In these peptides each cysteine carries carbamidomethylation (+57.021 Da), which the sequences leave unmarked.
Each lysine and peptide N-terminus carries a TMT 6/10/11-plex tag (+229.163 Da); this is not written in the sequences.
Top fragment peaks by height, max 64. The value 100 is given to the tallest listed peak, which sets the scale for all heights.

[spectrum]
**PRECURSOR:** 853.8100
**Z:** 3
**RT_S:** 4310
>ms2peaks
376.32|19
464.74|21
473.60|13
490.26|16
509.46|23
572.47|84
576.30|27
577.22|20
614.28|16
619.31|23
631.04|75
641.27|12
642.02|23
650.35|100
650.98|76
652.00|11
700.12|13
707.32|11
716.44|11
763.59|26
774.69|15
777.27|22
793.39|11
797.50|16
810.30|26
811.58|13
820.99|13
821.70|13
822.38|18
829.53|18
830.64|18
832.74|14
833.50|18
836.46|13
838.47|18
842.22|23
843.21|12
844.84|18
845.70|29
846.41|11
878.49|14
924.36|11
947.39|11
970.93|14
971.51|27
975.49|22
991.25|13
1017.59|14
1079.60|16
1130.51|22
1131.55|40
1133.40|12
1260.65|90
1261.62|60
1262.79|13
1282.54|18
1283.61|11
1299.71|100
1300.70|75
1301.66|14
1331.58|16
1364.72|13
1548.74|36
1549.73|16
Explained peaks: 376.32 -> y1 | 490.26 -> y2 | 619.31 -> y3 | 846.41 -> y5 | 975.49 -> y6 | 1299.71 -> y9 | 650.35 -> y9^2 | 700.12 -> y10^2 | 614.28 -> b4 | 1017.59 -> b9 | 1260.65 -> b12 | 631.04 -> b12^2 | 793.39 -> b15^2 | 971.51 -> b18^2 | 572.47 -> b11-18^2 | 1261.62 -> b12+i | 1300.70 -> y9+i
Likeliest peptide: TGLLSSSAASGVPQVENLENK (confident, 99%)
Theoretical neutral mass: 2558.3957 Da; Precursor error: +4.9 ppm; Matched intensity: 46%; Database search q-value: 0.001; Source protein: Argininosuccinate synthase (argG, P0A6E4); Protein positions: 425-445; Organism: Escherichia coli; Neutral mass: 2558.408 Da; Residues whose order the peaks leave open: T1-L4, S5-A9, S10-G11, P13-V15, N17-L18

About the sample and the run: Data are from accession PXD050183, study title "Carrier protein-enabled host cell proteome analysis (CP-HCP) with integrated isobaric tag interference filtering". The sample was prepared from Escherichia coli. The protease here was trypsin. Instrument: Orbitrap Fusion, CID. Fragment m/z values are accurate only to about 0.5.